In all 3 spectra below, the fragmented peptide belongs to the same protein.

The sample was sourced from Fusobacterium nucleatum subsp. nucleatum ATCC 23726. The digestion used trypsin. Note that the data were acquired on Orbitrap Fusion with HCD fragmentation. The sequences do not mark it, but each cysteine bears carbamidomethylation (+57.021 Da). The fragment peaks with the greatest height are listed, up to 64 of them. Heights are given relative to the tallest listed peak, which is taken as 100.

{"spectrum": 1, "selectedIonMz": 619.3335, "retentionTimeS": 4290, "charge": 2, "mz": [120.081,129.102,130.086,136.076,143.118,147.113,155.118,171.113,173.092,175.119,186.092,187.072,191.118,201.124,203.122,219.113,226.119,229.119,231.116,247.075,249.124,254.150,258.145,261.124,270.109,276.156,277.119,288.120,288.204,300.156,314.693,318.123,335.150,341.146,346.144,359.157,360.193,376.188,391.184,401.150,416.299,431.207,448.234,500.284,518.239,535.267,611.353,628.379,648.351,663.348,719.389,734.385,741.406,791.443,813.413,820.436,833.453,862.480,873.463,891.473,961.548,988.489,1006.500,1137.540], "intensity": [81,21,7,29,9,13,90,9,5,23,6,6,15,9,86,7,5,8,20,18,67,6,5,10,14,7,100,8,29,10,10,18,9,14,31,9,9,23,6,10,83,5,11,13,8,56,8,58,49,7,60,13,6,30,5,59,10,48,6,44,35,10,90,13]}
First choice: FEVAYPDLRK
Conf.: 0.99
Marked peaks: 147.113 is y1; 416.299 is y3; 628.379 is y5; 314.693 is y5^2+; 791.443 is y6; 862.480 is y7; 961.548 is y8; 277.119 is b2; 376.188 is b3; 129.102 is y1-H2O; 130.086 is y1-NH3; 611.353 is y5-NH3; 249.124 is a2; 300.156 is EVA internal; 120.081 is imm. F; 136.076 is imm. Y

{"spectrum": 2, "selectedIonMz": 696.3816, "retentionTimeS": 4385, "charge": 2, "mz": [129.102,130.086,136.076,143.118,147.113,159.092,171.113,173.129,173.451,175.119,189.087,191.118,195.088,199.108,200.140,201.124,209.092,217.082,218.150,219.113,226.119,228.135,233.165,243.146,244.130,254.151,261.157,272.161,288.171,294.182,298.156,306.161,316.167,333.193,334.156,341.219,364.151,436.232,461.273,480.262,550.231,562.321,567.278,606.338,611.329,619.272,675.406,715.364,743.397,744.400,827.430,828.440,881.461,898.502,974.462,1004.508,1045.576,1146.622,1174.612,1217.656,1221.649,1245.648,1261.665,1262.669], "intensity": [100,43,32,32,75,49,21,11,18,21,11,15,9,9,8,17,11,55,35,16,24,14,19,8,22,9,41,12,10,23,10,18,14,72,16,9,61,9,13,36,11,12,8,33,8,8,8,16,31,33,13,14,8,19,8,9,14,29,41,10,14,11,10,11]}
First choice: GITVLREEFEAK
Conf.: 0.99
Marked peaks: 147.113 is y1; 218.150 is y2; 1221.649 is y10; 611.329 is y10^2+; 171.113 is b2; 272.161 is b3; 898.502 is b8; 1045.576 is b9; 1174.612 is b10; 1245.648 is b11; 129.102 is y1-H2O; 130.086 is y1-NH3; 200.140 is y2-H2O; 201.124 is y2-NH3; 1004.508 is y8-NH3; 254.151 is b3-H2O; 143.118 is a2; 1146.622 is a10; 1217.656 is a11

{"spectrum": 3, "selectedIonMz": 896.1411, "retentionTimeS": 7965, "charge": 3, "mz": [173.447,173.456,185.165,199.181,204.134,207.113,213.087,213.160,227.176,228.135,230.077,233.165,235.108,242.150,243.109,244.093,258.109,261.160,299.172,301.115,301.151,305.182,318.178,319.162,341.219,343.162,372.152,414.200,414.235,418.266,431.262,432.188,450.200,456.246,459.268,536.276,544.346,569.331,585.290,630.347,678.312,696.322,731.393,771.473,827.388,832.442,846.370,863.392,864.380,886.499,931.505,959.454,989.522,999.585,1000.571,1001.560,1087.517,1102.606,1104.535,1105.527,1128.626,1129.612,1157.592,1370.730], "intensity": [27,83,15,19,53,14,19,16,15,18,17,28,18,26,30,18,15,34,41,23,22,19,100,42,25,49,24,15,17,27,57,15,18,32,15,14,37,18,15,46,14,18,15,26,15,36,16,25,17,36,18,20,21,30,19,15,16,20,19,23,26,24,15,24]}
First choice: FSNTLDQGIQLVNQEIDNLLINGK
Conf.: 0.99
Marked peaks: 204.134 is y2; 318.178 is y3; 431.262 is y4; 544.346 is y5; 771.473 is y7; 886.499 is y8; 999.585 is y9; 1128.626 is y10; 1370.730 is y12; 235.108 is b2; 450.200 is b4; 678.312 is b6; 863.392 is b8; 1104.535 is b10; 301.151 is y3-NH3; 414.235 is y4-NH3; 432.188 is b4-H2O; 846.370 is b8-NH3; 959.454 is b9-NH3; 1087.517 is b10-NH3; 207.113 is a2; 299.172 is QGI internal; 301.115 is DQG internal; 341.219 is QLV internal; 343.162 is IDN internal; 372.152 is NQE internal; 414.200 is LDQG internal; 456.246 is IDNL internal

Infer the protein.
Alanine--tRNA ligase (alaS, D5RBP3).

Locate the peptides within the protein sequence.
FEVAYPDLRK (333-342), FSNTLDQGIQLVNQEIDNLLINGK (358-381), GITVLREEFEAK (411-422).

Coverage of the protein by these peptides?
5% of the sequence (46 out of 867 residues).